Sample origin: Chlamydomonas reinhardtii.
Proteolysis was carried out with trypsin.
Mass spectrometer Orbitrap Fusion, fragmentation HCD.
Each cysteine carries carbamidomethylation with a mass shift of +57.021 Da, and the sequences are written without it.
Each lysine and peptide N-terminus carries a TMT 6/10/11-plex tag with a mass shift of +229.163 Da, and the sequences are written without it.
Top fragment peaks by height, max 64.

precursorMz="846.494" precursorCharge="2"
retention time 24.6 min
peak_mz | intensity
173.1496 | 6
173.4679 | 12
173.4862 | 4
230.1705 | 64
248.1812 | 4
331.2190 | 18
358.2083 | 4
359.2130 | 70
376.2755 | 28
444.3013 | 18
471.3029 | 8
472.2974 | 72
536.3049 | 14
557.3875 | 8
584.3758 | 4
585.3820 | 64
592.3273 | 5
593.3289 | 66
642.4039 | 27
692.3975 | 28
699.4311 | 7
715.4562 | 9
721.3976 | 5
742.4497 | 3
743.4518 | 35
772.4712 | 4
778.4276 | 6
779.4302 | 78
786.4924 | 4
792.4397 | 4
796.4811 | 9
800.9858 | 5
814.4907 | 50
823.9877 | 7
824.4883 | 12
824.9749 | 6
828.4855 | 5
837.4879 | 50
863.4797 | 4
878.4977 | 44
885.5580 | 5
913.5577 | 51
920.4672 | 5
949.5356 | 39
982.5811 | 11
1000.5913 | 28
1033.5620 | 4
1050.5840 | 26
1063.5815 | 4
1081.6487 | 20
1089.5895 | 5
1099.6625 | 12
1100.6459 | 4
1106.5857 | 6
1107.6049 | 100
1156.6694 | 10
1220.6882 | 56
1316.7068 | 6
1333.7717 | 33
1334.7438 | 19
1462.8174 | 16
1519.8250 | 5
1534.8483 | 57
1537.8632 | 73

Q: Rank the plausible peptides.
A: EILGTAVSVGCK (99%)

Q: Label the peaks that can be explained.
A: 376.2755: y1 +K; 536.3049: y2 +C; 593.3289: y3 +G; 692.3975: y4 +V; 779.4302: y5 +S; 878.4977: y6 +V; 949.5356: y7 +A; 1050.5840: y8 +T; 1107.6049: y9 +G; 1220.6882: y10 +L; 1333.7717: y11 +I; 359.2130: b1 +E; 472.2974: b2 +I; 585.3820: b3 +L; 642.4039: b4 +G; 743.4518: b5 +T; 814.4907: b6 +A; 913.5577: b7 +V; 1000.5913: b8 +S; 1099.6625: b9 +V; 1156.6694: b10 +G; 1316.7068: b11 +C; 1033.5620: y8-NH3; 1089.5895: y9-H2O; 796.4811: b6-H2O; 982.5811: b8-H2O; 1081.6487: b9-H2O; 331.2190: a1; 444.3013: a2; 557.3875: a3; 715.4562: a5; 786.4924: a6; 885.5580: a7; 837.4879: parent-H2O 2+; 230.1705: cleaved tag

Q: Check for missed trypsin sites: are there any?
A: Missed cleavages: none.

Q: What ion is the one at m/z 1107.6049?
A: The ion at m/z 1107.6049 is y9, corresponding to the last 9 residues (GTAVSVGCK), charge 1+.

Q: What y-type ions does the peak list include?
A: y1, y2, y3, y4, y5, y6, y7, y8, y9, y10 and y11.

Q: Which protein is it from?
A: Large ribosomal subunit protein uL11 (RPL12, P50884), residues 123 to 134 (other genes whose proteins hold it: 1).